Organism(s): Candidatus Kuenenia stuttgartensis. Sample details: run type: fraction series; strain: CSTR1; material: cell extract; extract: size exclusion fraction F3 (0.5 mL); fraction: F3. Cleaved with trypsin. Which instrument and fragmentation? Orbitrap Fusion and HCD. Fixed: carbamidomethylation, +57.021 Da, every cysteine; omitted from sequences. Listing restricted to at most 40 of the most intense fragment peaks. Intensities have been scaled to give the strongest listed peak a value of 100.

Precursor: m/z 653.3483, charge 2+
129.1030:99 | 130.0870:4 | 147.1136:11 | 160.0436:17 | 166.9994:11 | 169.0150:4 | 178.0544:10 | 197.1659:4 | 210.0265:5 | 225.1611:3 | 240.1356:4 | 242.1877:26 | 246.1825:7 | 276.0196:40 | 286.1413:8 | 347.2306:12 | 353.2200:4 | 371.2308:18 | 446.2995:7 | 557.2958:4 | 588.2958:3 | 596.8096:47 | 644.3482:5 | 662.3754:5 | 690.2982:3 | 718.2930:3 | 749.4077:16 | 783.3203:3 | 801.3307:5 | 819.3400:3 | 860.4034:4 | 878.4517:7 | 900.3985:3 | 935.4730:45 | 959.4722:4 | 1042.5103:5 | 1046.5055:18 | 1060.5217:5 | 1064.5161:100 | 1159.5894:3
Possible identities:
1) LKEGESSEVTVK, 99%
Elemental formula: C55H96N14O22; Calculated mass: 1304.6824 Da; Error: -0.2 ppm; Share of listed intensity explained: 79%; Bonds covered: 10 of 11; Neutral mass: 1304.682 Da
Peak labels:
  129.1030 y1-H2O
  130.0870 y1-NH3
  147.1136 y1
  225.1611 b2-NH3
  242.1877 b2
  246.1825 y2
  347.2306 y3
  353.2200 b3-H2O
  371.2308 b3
  446.2995 y4
  557.2958 b5
  588.2958 y11-NH3 2+
  596.8096 y11 2+
  644.3482 precursor-H2O 2+
  662.3754 y6
  749.4077 y7
  860.4034 b8
  878.4517 y8
  935.4730 y9
  959.4722 b9
  1042.5103 b10-H2O
  1046.5055 y10-H2O
  1060.5217 b10
  1064.5161 y10
  1159.5894 b11